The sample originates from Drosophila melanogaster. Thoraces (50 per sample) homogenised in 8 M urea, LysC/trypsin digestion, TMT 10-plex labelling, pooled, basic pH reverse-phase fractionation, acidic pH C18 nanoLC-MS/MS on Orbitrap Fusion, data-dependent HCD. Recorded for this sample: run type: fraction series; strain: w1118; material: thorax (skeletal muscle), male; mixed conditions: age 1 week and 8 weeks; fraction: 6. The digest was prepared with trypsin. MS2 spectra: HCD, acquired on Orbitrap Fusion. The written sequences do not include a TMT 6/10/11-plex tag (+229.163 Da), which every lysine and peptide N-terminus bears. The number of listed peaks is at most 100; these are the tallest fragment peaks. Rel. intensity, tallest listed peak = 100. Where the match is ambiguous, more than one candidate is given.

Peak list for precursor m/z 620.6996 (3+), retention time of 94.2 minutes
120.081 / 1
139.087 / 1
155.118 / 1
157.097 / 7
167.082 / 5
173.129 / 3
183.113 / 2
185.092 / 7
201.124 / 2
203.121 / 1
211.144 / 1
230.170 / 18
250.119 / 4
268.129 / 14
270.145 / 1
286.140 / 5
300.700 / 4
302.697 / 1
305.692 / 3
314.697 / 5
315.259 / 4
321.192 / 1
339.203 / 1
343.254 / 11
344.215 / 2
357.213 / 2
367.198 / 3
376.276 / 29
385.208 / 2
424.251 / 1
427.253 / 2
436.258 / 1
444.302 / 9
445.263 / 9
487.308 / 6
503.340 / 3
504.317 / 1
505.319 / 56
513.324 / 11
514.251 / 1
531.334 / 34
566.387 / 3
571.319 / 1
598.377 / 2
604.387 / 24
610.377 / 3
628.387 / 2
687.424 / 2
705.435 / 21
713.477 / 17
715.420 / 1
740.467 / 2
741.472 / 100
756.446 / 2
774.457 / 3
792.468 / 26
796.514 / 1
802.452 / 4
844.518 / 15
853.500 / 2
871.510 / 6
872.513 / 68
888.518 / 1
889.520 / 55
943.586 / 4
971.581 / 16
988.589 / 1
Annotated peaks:
internal SP-CO: 157.097
internal SP-H2O: 167.082
internal TV-CO: 173.129
internal TV-H2O: 183.113
internal SP: 185.092
internal TV: 201.124
internal PL: 211.144
intact tag: 230.170
internal TSP-H2O: 268.129
internal TSP: 286.140
y3 2+: 302.697
a1: 315.259
b1: 343.254
y4-H2O 2+: 344.215
y1: 376.276
internal VPST: 385.208
y6-H2O 2+: 436.258
b2: 444.302
y6 2+: 445.263
y2-H2O: 487.308
a3: 503.340
y2: 505.319
b3-H2O: 513.324
internal PSTVE: 514.251
b3: 531.334
y3: 604.387
b4-H2O: 610.377
b4: 628.387
y4-H2O: 687.424
y4: 705.435
a5: 713.477
b5: 741.472
y5-H2O: 774.457
y5: 792.468
a6: 844.518
y6-H2O: 871.510
b6: 872.513
y6: 889.520
a7: 943.586
b7: 971.581
y7: 988.589
First choice: ITSPLMVPSTVEK
Confidence: 0.99
Other candidates: none in contention
Theoretical neutral mass: 1859.0844 Da
Precursor error: -4.0 ppm
Share of listed intensity explained: 92%
Bonds covered: 12 of 12
Source protein: Proteasome subunit alpha type-5 (Prosalpha5, Q95083)
Protein's organism: Drosophila melanogaster
Observed mass: 1859.077 Da
Order not fixed by the main ion series: none